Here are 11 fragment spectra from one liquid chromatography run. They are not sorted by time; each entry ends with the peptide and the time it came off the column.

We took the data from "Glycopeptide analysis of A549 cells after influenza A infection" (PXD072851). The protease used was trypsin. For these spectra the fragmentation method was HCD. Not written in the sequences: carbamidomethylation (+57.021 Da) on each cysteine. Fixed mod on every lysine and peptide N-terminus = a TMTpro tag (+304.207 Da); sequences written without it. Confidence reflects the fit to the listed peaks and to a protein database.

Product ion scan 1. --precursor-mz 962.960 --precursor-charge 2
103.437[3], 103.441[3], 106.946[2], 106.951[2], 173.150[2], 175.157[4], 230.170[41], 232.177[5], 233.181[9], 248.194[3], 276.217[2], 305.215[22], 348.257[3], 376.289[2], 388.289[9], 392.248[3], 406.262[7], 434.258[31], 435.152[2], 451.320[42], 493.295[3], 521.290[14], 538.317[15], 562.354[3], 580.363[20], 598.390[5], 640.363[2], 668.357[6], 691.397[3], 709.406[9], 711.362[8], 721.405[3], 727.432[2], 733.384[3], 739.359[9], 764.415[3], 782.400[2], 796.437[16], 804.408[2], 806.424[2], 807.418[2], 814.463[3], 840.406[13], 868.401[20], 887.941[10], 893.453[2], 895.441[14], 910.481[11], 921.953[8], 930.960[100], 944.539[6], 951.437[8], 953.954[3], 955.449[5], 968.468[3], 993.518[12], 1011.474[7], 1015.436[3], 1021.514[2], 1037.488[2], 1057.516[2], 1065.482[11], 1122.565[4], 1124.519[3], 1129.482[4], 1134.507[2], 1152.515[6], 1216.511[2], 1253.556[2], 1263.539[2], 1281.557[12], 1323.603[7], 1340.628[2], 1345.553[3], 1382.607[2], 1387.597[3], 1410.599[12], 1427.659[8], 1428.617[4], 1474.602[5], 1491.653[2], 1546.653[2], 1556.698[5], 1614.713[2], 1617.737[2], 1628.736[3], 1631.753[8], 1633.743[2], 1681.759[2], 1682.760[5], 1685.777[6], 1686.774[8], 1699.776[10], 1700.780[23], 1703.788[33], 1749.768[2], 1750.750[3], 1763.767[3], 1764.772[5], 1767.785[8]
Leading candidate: ESW(+31.99)EM(+15.99)NSEEK
Estimated probability: 90%
Explained peaks: 930.960 is precursor-CH4SO++, 451.320 is y1+, 434.258 is b1+, 305.215 is tag ion, 580.363 is y2+, 868.401 is b4+, 796.437 is y4+, 521.290 is b2+, 840.406 is a4+, 1410.599 is b9-CH4SO+, 1281.557 is b8-CH4SO+, 993.518 is y6-CH4SO+, 910.481 is y5+, 1065.482 is b6-CH4SO+, 739.359 is b3+, 709.406 is y3+, 711.362 is a3+, 1427.659 is y9-CH4SO+, 951.437 is b5-CH4SO+, 406.262 is a1+, 1152.515 is b7-CH4SO+, 1474.602 is b9+, 1122.565 is y7-CH4SO+, 1129.482 is b6+, 493.295 is a2+, 1015.436 is b5+, 562.354 is y2-H2O+, 1345.553 is b8+, 953.954 is precursor-H2O++, 1387.597 is y8-NH3+, 691.397 is y3-H2O+, 1216.511 is b7+, 893.453 is y5-NH3+, 435.152 is internal-SW(+31.99)E, 1491.653 is y9+, 1057.516 is y6+, 1340.628 is y8-CH4SO+
Retention time: 32.4 min

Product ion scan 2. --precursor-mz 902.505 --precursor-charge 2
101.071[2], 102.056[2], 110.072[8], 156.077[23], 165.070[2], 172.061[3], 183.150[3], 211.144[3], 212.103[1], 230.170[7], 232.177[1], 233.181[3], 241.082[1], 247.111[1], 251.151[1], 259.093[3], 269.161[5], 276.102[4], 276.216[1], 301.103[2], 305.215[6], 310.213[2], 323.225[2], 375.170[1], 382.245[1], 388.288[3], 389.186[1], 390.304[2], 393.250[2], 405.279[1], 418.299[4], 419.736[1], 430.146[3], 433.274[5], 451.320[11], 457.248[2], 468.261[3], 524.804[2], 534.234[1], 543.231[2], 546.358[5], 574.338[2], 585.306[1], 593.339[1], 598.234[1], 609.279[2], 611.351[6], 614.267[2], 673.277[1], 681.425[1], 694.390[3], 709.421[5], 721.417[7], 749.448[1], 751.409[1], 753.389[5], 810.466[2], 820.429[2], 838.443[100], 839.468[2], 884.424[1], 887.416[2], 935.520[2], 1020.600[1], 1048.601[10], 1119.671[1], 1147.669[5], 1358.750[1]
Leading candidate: QLYEPLVM(+15.99)QLIH
Estimated probability: 99%
Explained peaks: 156.077 is y1+, 1048.601 is b6+, 110.072 is H immonium, 305.215 is tag ion, 709.421 is b3+, 1147.669 is b7+, 433.274 is b1+, 546.358 is b2+, 269.161 is y2+, 102.056 is E immonium, 101.071 is Q immonium, 310.213 is internal-PLV, 935.520 is b5+, 457.248 is internal-PLVM(+15.99), 1020.600 is a6+, 375.170 is internal-VM(+15.99)Q, 389.186 is internal-M(+15.99)QL, 585.306 is internal-PLVM(+15.99)Q, 382.245 is y3+, 681.425 is a3+, 405.279 is a1+, 251.151 is y2-H2O+, 1119.671 is a7+, 593.339 is y5-CH4SO+
Retention time: 110.4 min

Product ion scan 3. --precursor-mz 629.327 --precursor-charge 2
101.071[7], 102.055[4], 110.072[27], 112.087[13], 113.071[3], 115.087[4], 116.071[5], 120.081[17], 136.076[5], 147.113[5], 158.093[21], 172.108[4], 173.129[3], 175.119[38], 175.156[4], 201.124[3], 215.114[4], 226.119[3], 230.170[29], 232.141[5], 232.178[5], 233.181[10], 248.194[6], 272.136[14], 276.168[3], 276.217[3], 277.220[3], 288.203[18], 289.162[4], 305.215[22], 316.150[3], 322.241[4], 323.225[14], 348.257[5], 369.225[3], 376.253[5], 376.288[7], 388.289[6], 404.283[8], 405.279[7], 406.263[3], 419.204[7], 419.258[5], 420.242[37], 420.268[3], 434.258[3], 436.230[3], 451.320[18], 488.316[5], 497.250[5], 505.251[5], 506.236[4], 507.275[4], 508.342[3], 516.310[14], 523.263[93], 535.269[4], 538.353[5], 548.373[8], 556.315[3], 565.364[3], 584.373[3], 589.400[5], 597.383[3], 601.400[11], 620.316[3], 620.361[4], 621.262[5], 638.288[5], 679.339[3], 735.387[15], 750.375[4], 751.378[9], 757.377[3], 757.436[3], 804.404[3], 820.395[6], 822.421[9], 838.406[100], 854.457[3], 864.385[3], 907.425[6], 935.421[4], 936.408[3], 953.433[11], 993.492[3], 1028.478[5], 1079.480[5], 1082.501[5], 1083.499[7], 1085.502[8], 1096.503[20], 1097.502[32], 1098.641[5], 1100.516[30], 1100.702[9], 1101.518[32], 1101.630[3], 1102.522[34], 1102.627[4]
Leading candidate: N(+0.98)SLDSFGGR
Estimated probability: 99%
Explained peaks: 838.406 is y8+, 523.263 is y5+, 175.119 is y1+, 420.242 is b1+, 305.215 is tag ion, 158.093 is y1-NH3+, 120.081 is F immonium, 735.387 is b4+, 272.136 is y3-NH3+, 112.087 is R-NH3 immonium, 751.378 is y7+, 822.421 is b5+, 419.204 is y4-NH3+, 820.395 is y8-H2O+, 505.251 is y5-H2O+, 621.262 is y6-NH3+, 232.141 is y2+, 638.288 is y6+, 215.114 is y2-NH3+, 289.162 is y3+, 506.236 is y5-NH3+, 620.361 is b3+, 507.275 is b2+, 620.316 is precursor-H2O++, 804.404 is b5-H2O+, 436.230 is y4+, 316.150 is internal-SLD, 201.124 is internal-SL, 173.129 is internal-SL-CO
Retention time: 42.5 min

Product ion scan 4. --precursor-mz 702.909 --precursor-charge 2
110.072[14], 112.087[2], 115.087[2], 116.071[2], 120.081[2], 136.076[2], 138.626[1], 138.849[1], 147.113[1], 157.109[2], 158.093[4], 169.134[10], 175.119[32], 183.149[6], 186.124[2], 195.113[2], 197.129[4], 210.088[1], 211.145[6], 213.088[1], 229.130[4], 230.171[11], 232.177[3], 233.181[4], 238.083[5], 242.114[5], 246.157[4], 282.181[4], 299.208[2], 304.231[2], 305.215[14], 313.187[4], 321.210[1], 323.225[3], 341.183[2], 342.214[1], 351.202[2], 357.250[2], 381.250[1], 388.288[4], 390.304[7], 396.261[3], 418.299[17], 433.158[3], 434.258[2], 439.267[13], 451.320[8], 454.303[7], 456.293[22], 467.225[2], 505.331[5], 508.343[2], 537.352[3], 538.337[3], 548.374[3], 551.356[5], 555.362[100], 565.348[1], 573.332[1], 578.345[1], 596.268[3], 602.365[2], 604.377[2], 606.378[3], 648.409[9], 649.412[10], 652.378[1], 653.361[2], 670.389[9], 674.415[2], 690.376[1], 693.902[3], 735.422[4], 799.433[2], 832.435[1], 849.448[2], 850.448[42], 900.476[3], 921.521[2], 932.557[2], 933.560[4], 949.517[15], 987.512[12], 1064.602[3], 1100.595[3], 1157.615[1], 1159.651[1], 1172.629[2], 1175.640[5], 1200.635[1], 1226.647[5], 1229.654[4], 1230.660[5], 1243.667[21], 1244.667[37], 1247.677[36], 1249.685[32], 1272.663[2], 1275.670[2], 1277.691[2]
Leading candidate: LSTEDVPLAR
Estimated probability: 99%
Explained peaks: 555.362 is y5+, 850.448 is b5+, 175.119 is y1+, 456.293 is y4+, 418.299 is b1+, 949.517 is b6+, 305.215 is tag ion, 439.267 is y4-NH3+, 987.512 is y9+, 169.134 is internal-VP-CO, 670.389 is y6+, 390.304 is a1+, 211.145 is internal-PL, 183.149 is internal-PL-CO, 505.331 is b2+, 282.181 is internal-PLA, 158.093 is y1-NH3+, 197.129 is internal-VP, 246.157 is y2+, 735.422 is b4+, 229.130 is y2-NH3+, 900.476 is y8+, 538.337 is y5-NH3+, 693.902 is precursor-H2O++, 606.378 is b3+, 433.158 is internal-STED, 921.521 is a6+, 112.087 is R-NH3 immonium, 799.433 is y7+, 653.361 is y6-NH3+, 157.109 is y1-H2O+, 381.250 is internal-VPLA, 1159.651 is b8+, 832.435 is b5-H2O+, 342.214 is y3-NH3+, 652.378 is y6-H2O+
Retention time: 61.2 min

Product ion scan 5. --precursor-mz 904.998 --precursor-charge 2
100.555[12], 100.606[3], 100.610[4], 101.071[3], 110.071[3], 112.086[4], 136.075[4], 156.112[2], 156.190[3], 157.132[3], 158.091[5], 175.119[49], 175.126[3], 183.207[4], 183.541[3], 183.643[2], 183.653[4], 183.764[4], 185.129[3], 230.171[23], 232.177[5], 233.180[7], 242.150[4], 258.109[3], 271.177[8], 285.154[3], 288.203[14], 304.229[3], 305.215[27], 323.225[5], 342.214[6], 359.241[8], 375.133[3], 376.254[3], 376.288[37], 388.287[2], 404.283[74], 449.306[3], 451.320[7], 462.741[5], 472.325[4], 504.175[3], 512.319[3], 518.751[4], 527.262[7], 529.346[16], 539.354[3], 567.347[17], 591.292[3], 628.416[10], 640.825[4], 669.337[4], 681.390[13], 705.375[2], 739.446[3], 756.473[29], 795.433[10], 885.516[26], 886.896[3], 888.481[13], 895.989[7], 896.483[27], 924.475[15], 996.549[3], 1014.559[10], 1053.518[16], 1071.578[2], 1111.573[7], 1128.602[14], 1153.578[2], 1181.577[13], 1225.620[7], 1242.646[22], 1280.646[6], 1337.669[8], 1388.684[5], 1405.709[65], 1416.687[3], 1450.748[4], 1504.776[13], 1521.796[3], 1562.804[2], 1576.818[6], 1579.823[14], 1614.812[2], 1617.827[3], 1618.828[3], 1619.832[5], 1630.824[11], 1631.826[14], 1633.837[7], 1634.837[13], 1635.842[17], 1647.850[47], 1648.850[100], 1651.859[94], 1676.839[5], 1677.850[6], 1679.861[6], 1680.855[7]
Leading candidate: VYNNEEQVGLAIR
Estimated probability: 99%
Explained peaks: 404.283 is b1+, 1405.709 is y12+, 175.119 is y1+, 376.288 is a1+, 756.473 is y7+, 305.215 is tag ion, 896.483 is precursor-NH3++, 885.516 is y8+, 1242.646 is y11+, 567.347 is b2+, 1053.518 is b6+, 529.346 is y5+, 924.475 is b5+, 1128.602 is y10+, 288.203 is y2+, 681.390 is b3+, 1181.577 is b7+, 795.433 is b4+, 628.416 is y6+, 1014.559 is y9+, 359.241 is y3+, 271.177 is y2-NH3+, 1337.669 is b9+, 1225.620 is y11-NH3+, 895.989 is precursor-H2O++, 1111.573 is y10-NH3+, 1280.646 is b8+, 342.214 is y3-NH3+, 158.091 is y1-NH3+, 1388.684 is y12-NH3+, 136.075 is Y immonium, 1450.748 is b10+, 472.325 is y4+, 242.150 is internal-GLA, 112.086 is R-NH3 immonium, 157.132 is internal-LA-CO, 185.129 is internal-LA, 539.354 is a2+, 1521.796 is b11+, 258.109 is internal-EQ, 101.071 is Q immonium, 512.319 is y5-NH3+, 996.549 is y9-H2O+, 285.154 is internal-QVG, 739.446 is y7-NH3+, 1153.578 is a7+
Retention time: 64.3 min

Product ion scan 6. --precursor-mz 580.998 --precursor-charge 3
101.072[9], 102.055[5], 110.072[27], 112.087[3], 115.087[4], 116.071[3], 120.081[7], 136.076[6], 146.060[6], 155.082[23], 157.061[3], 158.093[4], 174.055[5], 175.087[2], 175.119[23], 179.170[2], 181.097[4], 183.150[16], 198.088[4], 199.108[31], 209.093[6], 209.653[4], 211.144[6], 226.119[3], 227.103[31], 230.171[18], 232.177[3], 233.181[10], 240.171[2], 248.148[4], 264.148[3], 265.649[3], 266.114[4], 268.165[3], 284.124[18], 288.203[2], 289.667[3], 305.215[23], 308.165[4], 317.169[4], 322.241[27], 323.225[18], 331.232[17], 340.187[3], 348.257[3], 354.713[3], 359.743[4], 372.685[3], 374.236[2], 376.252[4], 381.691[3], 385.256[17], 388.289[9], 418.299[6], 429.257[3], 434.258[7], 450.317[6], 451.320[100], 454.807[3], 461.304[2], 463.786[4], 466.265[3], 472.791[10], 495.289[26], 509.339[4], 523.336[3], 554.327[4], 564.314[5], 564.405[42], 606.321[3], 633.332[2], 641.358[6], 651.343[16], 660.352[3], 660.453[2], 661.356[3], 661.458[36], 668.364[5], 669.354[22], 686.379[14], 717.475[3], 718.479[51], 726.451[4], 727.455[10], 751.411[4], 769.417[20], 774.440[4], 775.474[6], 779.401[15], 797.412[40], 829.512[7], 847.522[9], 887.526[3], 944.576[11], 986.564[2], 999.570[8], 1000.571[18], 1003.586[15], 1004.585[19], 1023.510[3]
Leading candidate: W(+3.99)SSQPEGPLK
Estimated probability: 90%
Explained peaks: 451.320 is y1+, 718.479 is y4+, 564.405 is y2+, 797.412 is b4+, 661.458 is y3+, 227.103 is internal-PE, 199.108 is internal-PE-CO, 495.289 is b1+, 305.215 is tag ion, 155.082 is internal-GP, 669.354 is b3+, 769.417 is a4+, 284.124 is internal-PEG, 331.232 is y3++, 183.150 is internal-PL-CO, 651.343 is b3-H2O+, 779.401 is b4-H2O+, 944.576 is y6+, 472.791 is y6++, 101.072 is Q immonium, 847.522 is y5+, 829.512 is y5-H2O+, 641.358 is a3+, 209.093 is internal-PE-H2O, 211.144 is internal-PL, 102.055 is E immonium, 564.314 is b2-H2O+, 266.114 is internal-PEG-H2O, 359.743 is y4++, 463.786 is y6-H2O++, 554.327 is a2+, 1023.510 is b6+, 226.119 is internal-QP, 268.165 is internal-GPL
Retention time: 58.1 min

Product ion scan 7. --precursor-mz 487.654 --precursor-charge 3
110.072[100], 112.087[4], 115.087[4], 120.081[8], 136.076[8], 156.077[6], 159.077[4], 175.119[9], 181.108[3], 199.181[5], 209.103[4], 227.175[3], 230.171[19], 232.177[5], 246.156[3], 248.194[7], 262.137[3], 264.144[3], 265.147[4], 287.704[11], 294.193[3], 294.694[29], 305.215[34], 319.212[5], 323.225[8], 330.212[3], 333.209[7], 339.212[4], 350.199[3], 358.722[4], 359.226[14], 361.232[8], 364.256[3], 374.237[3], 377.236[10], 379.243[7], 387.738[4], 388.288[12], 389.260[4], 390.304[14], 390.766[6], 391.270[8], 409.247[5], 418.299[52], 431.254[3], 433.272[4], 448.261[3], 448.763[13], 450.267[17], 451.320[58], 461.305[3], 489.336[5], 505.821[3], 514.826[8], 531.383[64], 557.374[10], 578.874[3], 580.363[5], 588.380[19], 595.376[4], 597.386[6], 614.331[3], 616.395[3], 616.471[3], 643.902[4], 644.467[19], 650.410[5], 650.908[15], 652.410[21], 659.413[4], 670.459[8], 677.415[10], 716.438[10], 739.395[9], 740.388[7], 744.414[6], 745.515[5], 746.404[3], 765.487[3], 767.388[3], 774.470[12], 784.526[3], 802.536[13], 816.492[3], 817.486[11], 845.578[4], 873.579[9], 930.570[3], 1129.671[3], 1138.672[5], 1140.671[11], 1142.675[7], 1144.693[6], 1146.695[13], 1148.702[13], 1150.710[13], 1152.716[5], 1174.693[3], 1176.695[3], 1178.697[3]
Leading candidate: ILITGAHK
Estimated probability: 99%
Explained peaks: 110.072 is H immonium, 531.383 is b2+, 451.320 is y1+, 418.299 is b1+, 305.215 is tag ion, 294.694 is y2++, 644.467 is b3+, 588.380 is y2+, 390.304 is a1+, 802.536 is b5+, 817.486 is y5+, 716.438 is y4+, 873.579 is b6+, 745.515 is b4+, 199.181 is internal-LI-CO, 409.247 is y5++, 659.413 is y3+, 358.722 is y4++, 845.578 is a6+, 159.077 is internal-TG, 209.103 is internal-AH, 616.471 is a3+, 330.212 is y3++, 930.570 is y6+, 505.821 is b7++, 227.175 is internal-LI, 784.526 is b5-H2O+, 181.108 is internal-AH-CO
Retention time: 55.9 min

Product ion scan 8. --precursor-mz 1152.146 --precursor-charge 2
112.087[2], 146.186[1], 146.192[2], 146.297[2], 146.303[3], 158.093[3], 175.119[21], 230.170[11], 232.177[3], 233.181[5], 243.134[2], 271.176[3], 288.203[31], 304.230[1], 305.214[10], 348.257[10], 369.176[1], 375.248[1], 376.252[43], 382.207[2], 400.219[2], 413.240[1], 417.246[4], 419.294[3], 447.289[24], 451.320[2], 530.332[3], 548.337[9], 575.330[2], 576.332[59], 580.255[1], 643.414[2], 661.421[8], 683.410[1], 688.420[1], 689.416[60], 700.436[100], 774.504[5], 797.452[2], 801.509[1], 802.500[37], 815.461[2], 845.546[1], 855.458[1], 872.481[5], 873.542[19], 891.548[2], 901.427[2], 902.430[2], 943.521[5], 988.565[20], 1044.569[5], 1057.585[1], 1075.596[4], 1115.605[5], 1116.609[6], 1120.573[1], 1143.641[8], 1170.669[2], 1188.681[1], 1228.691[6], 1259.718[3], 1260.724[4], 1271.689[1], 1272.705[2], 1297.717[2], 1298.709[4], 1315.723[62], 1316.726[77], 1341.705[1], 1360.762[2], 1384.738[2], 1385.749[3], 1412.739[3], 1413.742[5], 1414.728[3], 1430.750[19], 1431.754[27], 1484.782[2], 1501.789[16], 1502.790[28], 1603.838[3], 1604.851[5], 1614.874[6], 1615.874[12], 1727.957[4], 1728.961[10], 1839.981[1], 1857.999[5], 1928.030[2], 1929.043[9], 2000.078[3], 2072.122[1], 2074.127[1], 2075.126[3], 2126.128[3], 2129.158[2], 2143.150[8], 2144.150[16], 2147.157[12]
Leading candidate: AAELIAN(+0.98)SLATAGDGLIELR
Estimated probability: 99%
Explained peaks: 700.436 is y6+, 1316.726 is y13+ iso1, 1315.723 is y13+, 689.416 is b4+, 576.332 is b3+, 376.252 is b1+, 802.500 is b5+, 288.203 is y2+, 1502.790 is y15+ iso1, 1431.754 is y14+ iso1, 447.289 is b2+, 175.119 is y1+, 988.565 is b7+, 873.542 is b6+, 1430.750 is y14+, 1501.789 is y15+, 348.257 is a1+, 305.214 is tag ion, 548.337 is a3+, 661.421 is a4+, 1228.691 is y12+, 1116.609 is y11+ iso1, 1614.874 is y16+, 943.521 is y9+, 774.504 is a5+, 1115.605 is y11+, 1604.851 is b14+ iso1, 872.481 is y8+, 1044.569 is y10+, 1075.596 is b8+, 417.246 is y3+, 1727.957 is y17+, 1260.724 is b10+ iso1, 158.093 is y1-NH3+, 271.176 is y2-NH3+, 530.332 is y4+, 1259.718 is b10+, 419.294 is a2+, 1412.739 is y14-H2O+, 1603.838 is b14+, 1297.717 is y13-H2O+, 243.134 is internal-EL, 815.461 is y7+, 2129.158 is b19+, 1170.669 is b9-H2O+, 797.452 is y7-H2O+, 1928.030 is y19+, 643.414 is y5+, 400.219 is y3-NH3+, 112.087 is R-NH3 immonium, 1360.762 is b11+, 1188.681 is b9+, 1839.981 is y18-NH3+, 413.240 is internal-LIAN(+0.98), 1057.585 is b8-H2O+, 683.410 is y6-NH3+, 855.458 is y8-NH3+, 845.546 is a6+
Retention time: 111.7 min

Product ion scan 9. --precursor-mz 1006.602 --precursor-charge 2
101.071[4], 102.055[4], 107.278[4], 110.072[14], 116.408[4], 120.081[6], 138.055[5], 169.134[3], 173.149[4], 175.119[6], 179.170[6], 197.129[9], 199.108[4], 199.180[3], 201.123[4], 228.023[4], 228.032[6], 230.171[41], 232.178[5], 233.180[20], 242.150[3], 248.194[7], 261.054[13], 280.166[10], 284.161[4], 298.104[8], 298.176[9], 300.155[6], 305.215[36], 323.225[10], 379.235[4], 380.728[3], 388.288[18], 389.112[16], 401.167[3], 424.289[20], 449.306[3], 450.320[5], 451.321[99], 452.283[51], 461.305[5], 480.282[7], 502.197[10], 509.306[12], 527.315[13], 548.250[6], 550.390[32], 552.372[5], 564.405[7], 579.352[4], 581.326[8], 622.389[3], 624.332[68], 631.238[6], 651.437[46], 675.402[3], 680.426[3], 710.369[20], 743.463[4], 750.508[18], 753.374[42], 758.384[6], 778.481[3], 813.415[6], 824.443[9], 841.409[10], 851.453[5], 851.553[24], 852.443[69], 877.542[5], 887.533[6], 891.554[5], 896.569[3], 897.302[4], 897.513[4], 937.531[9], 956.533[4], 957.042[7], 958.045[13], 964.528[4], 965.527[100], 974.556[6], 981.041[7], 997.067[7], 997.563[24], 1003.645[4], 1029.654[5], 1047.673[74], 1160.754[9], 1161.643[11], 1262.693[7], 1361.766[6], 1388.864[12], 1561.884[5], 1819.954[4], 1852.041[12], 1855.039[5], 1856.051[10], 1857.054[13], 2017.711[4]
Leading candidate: FGN(+0.98)EVIPVTVTVK
Estimated probability: 99%
Explained peaks: 965.527 is b6+, 451.321 is y1+, 1047.673 is y7+, 852.443 is b5+, 624.332 is b3+, 452.283 is b1+, 651.437 is y3+, 753.374 is b4+, 305.215 is tag ion, 550.390 is y2+, 851.553 is y5+, 424.289 is a1+, 750.508 is y4+, 509.306 is b2+, 1388.864 is y10+, 1161.643 is b8+, 280.166 is internal-PVT-H2O, 298.176 is internal-PVT, 1160.754 is y8+, 824.443 is a5+, 937.531 is a6+, 197.129 is internal-PV, 1262.693 is b9+, 1361.766 is b10+, 120.081 is F immonium, 1561.884 is b12+, 201.123 is internal-VT, 102.055 is E immonium, 401.167 is internal-GN(+0.98)EV, 169.134 is internal-PV-CO
Retention time: 102.0 min

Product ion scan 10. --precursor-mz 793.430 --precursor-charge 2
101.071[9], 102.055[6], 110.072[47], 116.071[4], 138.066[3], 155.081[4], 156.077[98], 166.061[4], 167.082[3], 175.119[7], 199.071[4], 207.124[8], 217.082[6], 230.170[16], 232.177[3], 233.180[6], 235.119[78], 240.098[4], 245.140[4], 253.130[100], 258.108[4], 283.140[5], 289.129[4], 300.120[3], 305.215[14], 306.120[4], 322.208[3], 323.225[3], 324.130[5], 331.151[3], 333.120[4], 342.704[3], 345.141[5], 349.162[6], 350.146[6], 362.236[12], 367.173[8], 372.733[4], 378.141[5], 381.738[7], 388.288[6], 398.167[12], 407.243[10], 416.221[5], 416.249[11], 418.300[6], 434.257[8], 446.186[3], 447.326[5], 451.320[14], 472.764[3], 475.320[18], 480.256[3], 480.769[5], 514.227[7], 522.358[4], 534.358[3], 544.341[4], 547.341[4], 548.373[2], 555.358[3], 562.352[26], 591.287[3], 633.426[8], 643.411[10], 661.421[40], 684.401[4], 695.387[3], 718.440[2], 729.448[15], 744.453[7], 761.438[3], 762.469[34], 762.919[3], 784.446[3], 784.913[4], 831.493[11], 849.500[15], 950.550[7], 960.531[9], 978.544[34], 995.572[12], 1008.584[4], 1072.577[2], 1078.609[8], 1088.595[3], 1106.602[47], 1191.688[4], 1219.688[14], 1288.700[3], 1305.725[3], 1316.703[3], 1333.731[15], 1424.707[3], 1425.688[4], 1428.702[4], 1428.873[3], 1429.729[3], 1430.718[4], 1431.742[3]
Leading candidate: GLSVTSEQINPH
Estimated probability: 99%
Explained peaks: 253.130 is y2+, 156.077 is y1+, 235.119 is y2-H2O+, 1106.602 is b8+, 110.072 is H immonium, 661.421 is b4+, 762.469 is b5+, 978.544 is b7+, 562.352 is b3+, 475.320 is b2+, 1333.731 is b10+, 849.500 is b6+, 305.215 is tag ion, 1219.688 is b9+, 362.236 is b1+, 831.493 is b6-H2O+, 643.411 is b4-H2O+, 960.531 is b7-H2O+, 101.071 is Q immonium, 1078.609 is a8+, 367.173 is y3+, 633.426 is a4+, 744.453 is b5-H2O+, 950.550 is a7+, 349.162 is y3-H2O+, 350.146 is y3-NH3+, 102.055 is E immonium, 217.082 is internal-SE, 447.326 is a2+, 345.141 is internal-SEQ, 199.071 is internal-SE-H2O, 240.098 is internal-EQ-H2O, 544.341 is b3-H2O+, 784.913 is precursor-NH3++, 258.108 is internal-EQ, 1191.688 is a9+, 1316.703 is b10-NH3+, 1088.595 is b8-H2O+, 446.186 is internal-TSEQ, 138.066 is y1-H2O+, 591.287 is y5-NH3+, 480.256 is y4+, 534.358 is a3+
Retention time: 49.1 min

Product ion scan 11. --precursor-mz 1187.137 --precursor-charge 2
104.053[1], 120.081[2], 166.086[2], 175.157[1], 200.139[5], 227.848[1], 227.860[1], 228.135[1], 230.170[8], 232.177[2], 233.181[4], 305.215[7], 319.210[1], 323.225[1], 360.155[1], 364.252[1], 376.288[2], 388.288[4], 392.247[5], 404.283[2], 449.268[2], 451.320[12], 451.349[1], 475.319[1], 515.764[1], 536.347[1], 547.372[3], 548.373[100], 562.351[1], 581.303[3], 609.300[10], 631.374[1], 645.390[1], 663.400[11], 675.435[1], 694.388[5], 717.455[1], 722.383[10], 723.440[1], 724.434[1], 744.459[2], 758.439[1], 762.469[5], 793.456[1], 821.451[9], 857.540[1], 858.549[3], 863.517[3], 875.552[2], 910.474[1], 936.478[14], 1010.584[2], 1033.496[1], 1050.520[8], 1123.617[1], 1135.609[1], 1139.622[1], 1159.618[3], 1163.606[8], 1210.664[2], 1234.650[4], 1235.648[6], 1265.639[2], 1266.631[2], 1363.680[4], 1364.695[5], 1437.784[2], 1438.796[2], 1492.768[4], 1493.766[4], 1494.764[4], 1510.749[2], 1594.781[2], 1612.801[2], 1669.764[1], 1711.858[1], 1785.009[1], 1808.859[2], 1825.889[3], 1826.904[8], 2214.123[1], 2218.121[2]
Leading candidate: SGCIVN(+0.98)NLAEFTVDPK
Estimated probability: 99%
Explained peaks: 548.373 is y2+, 936.478 is b6+, 451.320 is y1+, 663.400 is y3+, 722.383 is b4+, 609.300 is b3+, 821.451 is b5+, 1050.520 is b7+, 1163.606 is b8+, 305.215 is tag ion, 1235.648 is b9+ iso1, 392.247 is b1+, 694.388 is a4+, 762.469 is y4+, 200.139 is internal-NL-CO, 1234.650 is b9+, 1363.680 is b10+, 581.303 is a3+, 1825.889 is b14+, 863.517 is y5+, 1010.584 is y6+, 1210.664 is y8+, 449.268 is b2+, 1510.749 is b11+, 120.081 is F immonium, 1594.781 is b12-NH3+, 1808.859 is b14-NH3+, 1438.796 is y10+ iso1, 1437.784 is y10+, 744.459 is y4-H2O+, 1139.622 is y7+, 793.456 is a5+, 228.135 is internal-NL, 1033.496 is b7-NH3+, 364.252 is a1+, 1135.609 is a8+, 645.390 is y3-H2O+
Retention time: 107.5 min